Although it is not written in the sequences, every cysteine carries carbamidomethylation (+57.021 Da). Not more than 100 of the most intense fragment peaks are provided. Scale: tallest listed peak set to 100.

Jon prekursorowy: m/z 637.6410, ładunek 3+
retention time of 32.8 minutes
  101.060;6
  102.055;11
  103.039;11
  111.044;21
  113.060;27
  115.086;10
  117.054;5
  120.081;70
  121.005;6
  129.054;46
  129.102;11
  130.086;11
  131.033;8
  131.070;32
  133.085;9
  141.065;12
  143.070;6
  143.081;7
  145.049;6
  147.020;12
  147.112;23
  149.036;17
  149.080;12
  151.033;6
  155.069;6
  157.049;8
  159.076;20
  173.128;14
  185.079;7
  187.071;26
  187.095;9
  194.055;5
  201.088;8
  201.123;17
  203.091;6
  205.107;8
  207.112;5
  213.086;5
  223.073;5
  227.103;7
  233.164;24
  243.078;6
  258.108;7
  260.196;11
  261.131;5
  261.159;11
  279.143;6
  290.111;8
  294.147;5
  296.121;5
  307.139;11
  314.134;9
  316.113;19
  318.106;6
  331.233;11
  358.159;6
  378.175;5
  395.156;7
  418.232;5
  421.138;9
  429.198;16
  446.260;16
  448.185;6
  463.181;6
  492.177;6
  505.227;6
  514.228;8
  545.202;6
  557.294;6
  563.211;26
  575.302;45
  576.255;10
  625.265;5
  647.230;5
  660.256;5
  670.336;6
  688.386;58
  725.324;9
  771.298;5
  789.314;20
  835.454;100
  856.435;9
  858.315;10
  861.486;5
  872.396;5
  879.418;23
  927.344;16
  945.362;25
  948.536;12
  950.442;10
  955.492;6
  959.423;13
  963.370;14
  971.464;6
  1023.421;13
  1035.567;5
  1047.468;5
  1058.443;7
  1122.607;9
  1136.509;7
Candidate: AAGTM[Oxidation]DPESSIFIEDAIK
P(correct): 99%
PTMs: oxidation on M5
Molecular formula: C82H131N19O31S
Cleavages seen: 13 of 17
Species: Homo sapiens
Precursor neutral mass: 1909.901 Da
Residues the ladder does not order: G3-M5, P7-E8
Annotation: y7+ 835.454; Imm-F 120.081; y6+ 688.386; y5+ 575.302; b6+ 563.211; int. DA 187.071; b10-H2O+ 945.362; int. IF-CO 233.164; y1+ 147.112; int. GT 159.076; b8+ 789.314; int. EDA 316.113; int. SI 201.123; y4+ 446.260; int. IEDA 429.198; int. SI-CO 173.128; b10+ 963.370; int. GT-H2O 141.065; y8+ 948.536; y2+ 260.196; y1-H2O+ 129.102; y1-NH3+ 130.086; int. IF 261.159; Imm-E 102.055; y3+ 331.233; a2+ 115.086; int. PES 314.134; int. GTM[Oxidation]D 421.138; y10+ 1122.607; b11-H2O+ 1058.443; int. PE 227.103; b2+ 143.081; b6-H2O+ 545.202; y5-H2O+ 557.294; int. IED 358.159; b5+ 448.185; int. FIED 505.227; y7++ 418.232; b8-H2O+ 771.298; int. PES-H2O 296.121; int. DP 213.086; y9+ 1035.567

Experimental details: Species sampled: Homo sapiens. The technique used to fragment the peptides was HCD.